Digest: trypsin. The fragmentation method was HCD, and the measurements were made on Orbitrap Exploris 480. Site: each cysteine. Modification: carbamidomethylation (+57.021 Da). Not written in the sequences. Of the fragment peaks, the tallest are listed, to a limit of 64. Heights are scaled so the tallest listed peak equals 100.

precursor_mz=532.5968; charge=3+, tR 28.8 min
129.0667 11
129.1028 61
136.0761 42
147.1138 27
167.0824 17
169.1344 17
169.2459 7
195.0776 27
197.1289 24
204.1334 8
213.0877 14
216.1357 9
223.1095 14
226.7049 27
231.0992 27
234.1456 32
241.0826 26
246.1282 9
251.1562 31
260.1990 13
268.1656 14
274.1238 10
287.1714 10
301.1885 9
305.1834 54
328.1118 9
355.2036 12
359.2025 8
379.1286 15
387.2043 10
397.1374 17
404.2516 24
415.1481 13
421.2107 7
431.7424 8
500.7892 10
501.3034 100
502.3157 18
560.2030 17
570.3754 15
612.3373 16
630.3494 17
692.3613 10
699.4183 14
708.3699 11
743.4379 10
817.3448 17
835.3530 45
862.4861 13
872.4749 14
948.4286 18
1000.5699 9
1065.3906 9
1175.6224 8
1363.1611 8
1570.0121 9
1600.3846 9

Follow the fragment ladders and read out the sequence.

Charge 3+ and m/z 532.5968 put the neutral mass of the precursor at 1594.769 Da.

y ladder from the C-terminus, baseline water + proton = 19.018:
y1 147.1138: +128.0960 = K
y2 234.1456: +87.0318 = S
y3 305.1834: +71.0378 = A
y4 404.2516: +99.0682 = V
y5 501.3034: +97.0518 = P
y6 630.3494: +129.0460 = E
y7 743.4379: +113.0885 = L/I
y8 872.4749: +129.0370 = E
y9 1000.5699: +128.0950 = K
Taking the last y ion from MH+ leaves 595.21 = a gap (residues unknown)

Sequence with mass gaps: [gap 595.21]KELEPVASK. Mass does not tell L from I, so L stands for either.

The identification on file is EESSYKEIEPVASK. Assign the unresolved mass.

- EESSY: calculated 595.213, observed 595.21
Calculated mass 1594.773 Da; observed 1594.769 Da.

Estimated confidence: 0.99
Peaks accounted for: y1-H2O at 129.10, imm(Y) at 136.08, y1 at 147.11, PV-CO internal at 169.13, PV internal at 197.13, y2-H2O at 216.14, a2 at 231.10, y2 at 234.15, b2-H2O at 241.08, y5^2+ at 251.16, PVA internal at 268.17, y3-H2O at 287.17, y3 at 305.18, b3-H2O at 328.11, y4 at 404.25, b4-H2O at 415.15, YKE internal at 421.21, y9^2+ at 500.79, y5 at 501.30, y6-H2O at 612.34, y6 at 630.35, y7 at 743.44, b7-H2O at 835.35, y8 at 872.47, b8-H2O at 948.43, y9 at 1000.57